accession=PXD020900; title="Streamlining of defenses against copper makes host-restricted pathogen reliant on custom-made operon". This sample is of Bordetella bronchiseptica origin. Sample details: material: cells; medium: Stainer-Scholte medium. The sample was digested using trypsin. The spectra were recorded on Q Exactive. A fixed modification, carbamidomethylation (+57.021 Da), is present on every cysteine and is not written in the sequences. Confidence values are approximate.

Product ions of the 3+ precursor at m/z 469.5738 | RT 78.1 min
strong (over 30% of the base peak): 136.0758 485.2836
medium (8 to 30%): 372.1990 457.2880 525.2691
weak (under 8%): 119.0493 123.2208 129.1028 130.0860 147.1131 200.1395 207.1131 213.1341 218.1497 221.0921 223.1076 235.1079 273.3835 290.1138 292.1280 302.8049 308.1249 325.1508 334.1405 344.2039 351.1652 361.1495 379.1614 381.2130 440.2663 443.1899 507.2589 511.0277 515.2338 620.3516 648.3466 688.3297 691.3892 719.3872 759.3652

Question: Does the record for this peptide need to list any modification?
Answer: No, none to report.

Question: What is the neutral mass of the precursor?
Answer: Multiplying (m/z − 1.00728) by 3 gives a neutral mass of 1405.700 Da.

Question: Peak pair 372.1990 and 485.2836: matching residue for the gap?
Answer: They sit 113.0846 apart, and that matches leucine or isoleucine (L/I) (residue mass 113.0841).

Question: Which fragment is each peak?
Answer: 129.1028 [y1-H2O], 130.0860 [y1-NH3], 136.0758 [imm. Y], 147.1131 [y1], 200.1395 [y2-H2O], 207.1131 [int(YA-CO)], 218.1497 [y2], 221.0921 [int(YG)], 235.1079 [int(YA)], 290.1138 [int(YGS-H2O)], 292.1280 [int(AYG)], 308.1249 [int(YGS)], 344.2039 [a3], 372.1990 [b3], 379.1614 [int(AYGS)], 381.2130 [y3], 457.2880 [a4], 485.2836 [b4], 507.2589 [y5-H2O], 525.2691 [y5], 620.3516 [a5], 648.3466 [b5], 688.3297 [y6], 691.3892 [a6], 719.3872 [b6], 759.3652 [y7]

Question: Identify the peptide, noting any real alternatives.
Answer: RTNLYAYGSYAK - 99%